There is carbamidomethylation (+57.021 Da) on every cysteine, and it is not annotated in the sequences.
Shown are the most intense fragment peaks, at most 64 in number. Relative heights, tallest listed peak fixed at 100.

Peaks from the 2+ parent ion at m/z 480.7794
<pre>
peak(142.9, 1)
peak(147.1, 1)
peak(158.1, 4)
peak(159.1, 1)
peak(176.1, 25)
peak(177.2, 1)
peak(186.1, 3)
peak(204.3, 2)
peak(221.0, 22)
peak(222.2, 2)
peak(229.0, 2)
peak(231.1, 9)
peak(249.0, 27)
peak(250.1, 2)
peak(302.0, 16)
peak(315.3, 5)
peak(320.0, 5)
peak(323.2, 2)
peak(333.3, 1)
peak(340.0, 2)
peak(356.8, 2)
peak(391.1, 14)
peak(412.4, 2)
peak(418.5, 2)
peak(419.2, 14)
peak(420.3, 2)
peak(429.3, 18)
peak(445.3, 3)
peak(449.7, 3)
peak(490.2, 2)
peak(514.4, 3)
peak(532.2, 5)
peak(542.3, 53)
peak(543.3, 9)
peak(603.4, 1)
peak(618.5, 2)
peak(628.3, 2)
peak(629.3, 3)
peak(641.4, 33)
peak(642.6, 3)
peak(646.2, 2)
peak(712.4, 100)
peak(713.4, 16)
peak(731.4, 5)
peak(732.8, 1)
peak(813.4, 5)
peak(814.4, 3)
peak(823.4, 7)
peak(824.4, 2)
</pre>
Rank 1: FTAVINPAK
How sure: very strong
Alternative assignments: n/a
Precursor error: +0.2 ppm; Intensity explained: 81%; Precursor neutral mass: 959.544 Da; Residues whose order the peaks leave open: P7-K9
Fragment annotation:
ion	m/z
y3	315.3
y4	429.3
y5	542.3
y6	641.4
y7	712.4
y8	813.4
b2	249.0
b3	320.0
b4	419.2
b5	532.2
b2-H2O	231.1
b3-H2O	302.0
b5-H2O	514.4
b6-NH3	629.3
a2	221.0
a4	391.1
b4 iso1	420.3
y5 iso1	543.3
y6 iso1	642.6
y7 iso1	713.4

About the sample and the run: Origin (species): Bacillus subtilis subsp. subtilis str. 168. Recorded for this sample: strain: 168; material: cells; medium: LB; extract: anti-FLAG affinity pull-down, in-gel tryptic digest. Protein cleavage by trypsin. Instrument of acquisition: Q Exactive Plus. Expect fragment mass errors of up to 0.5 m/z.